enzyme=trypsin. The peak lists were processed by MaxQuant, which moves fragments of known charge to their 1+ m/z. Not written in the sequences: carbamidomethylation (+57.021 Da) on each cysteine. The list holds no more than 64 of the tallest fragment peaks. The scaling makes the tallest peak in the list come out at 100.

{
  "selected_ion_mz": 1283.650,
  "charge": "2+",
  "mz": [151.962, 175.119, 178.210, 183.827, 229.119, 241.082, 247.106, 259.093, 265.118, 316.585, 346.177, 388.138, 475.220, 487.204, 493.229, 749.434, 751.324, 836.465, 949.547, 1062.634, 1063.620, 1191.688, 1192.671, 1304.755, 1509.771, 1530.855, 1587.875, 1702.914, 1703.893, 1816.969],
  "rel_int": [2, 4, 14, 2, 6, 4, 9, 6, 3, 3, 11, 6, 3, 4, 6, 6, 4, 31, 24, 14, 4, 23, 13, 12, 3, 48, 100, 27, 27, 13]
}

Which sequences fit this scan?
#1 YTVEEELDGPEIELLSGYQLLR [confident, 99%]

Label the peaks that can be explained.
ion	m/z
y1	175.119
y6	749.434
y7	836.465
y8	949.547
y9	1062.634
y10	1191.688
y11	1304.755
y13	1530.855
y14	1587.875
y15	1702.914
b2	265.118
b4	493.229
b6	751.324
b2-H2O	247.106
b3-H2O	346.177
b4-H2O	475.220
int(VE)	229.119
int(EE-H2O)	241.082
int(EE)	259.093
int(EEE)	388.138
int(VEEE)	487.204

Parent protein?
Heterogeneous nuclear ribonucleoprotein U-like protein 1 (LOC113505054, A0A7E5WSU1, Trichoplusia ni), residues 783 to 804.

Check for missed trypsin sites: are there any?
Missed sites: 0.

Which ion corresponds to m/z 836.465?
m/z 836.465, ion y7, the last 7 residues (SGYQLLR), charge 1+.